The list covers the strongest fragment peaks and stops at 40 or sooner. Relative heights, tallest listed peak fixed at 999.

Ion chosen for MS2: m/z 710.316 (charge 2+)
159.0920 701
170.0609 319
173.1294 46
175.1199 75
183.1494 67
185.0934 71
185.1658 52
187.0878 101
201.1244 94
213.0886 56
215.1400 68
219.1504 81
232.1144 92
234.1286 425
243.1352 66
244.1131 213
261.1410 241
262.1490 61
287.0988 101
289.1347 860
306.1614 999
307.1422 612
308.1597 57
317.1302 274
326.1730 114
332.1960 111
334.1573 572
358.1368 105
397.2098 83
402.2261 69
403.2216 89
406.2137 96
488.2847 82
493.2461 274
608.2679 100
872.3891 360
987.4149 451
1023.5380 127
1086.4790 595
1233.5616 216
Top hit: WFVDYTDSVC(cam)K
Chance of being right: 99%
Mods: carbamidomethylation on C10
Monoisotopic mass: 1418.6177 Da
Matched intensity: 64%
Observed mass: 1418.617 Da
Peak assignments:
159.0920 701 immonium W
170.0609 319 none
173.1294 46 none
175.1199 75 none
183.1494 67 none
185.0934 71 none
185.1658 52 none
187.0878 101 none
201.1244 94 none
213.0886 56 none
215.1400 68 none
219.1504 81 none
232.1144 92 none
234.1286 425 none
243.1352 66 none
244.1131 213 none
261.1410 241 none
262.1490 61 none
287.0988 101 none
289.1347 860 y2-H2O+
306.1614 999 a2+
307.1422 612 y2+
308.1597 57 none
317.1302 274 none
326.1730 114 none
332.1960 111 none
334.1573 572 b2+
358.1368 105 none
397.2098 83 none
402.2261 69 none
403.2216 89 none
406.2137 96 y3+
488.2847 82 none
493.2461 274 y4+
608.2679 100 y5+
872.3891 360 y7+
987.4149 451 y8+
1023.5380 127 none
1086.4790 595 y9+
1233.5616 216 y10+

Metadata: Recorded for this sample: organism: Thalassiosira pseudonana; strain: CCMP1335; material: whole cells; treatment: cobalt added (no zinc); time: log phase; medium: EDTA-buffered trace metal seawater medium. The protein sample was treated with trypsin for digestion. Spectrometer: Q Exactive.